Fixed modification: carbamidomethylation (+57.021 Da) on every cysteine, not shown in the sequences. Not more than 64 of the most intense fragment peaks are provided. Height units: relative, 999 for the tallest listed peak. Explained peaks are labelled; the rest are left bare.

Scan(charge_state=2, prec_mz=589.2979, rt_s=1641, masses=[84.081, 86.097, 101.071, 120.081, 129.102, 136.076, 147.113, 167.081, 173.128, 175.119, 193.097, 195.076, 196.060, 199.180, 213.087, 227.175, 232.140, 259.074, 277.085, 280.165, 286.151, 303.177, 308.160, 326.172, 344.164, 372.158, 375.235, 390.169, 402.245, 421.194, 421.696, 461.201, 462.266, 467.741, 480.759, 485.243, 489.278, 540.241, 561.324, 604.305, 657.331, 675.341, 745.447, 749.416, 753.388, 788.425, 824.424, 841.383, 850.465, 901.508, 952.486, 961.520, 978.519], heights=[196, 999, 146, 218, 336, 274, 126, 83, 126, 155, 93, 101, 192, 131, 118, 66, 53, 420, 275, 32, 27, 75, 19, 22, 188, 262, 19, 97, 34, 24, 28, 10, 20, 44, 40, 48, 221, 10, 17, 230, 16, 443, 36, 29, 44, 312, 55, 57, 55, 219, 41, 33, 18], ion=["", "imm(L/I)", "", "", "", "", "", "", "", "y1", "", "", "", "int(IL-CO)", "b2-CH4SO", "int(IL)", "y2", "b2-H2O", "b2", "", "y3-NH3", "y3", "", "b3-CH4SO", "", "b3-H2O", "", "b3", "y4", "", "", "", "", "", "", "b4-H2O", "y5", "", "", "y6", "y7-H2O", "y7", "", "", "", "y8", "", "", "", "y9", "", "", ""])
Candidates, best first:
1. EM(ox)ILADSVAGR, 99%
Modified residues: oxidation on M2; Chemical formula: C48H84N14O18S; Intensity explained: 61%; Bond coverage: 9 of 10; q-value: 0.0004; Precursor neutral mass: 1176.581 Da

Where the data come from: Protein digestion was performed with trypsin. Spectra from Q Exactive HF.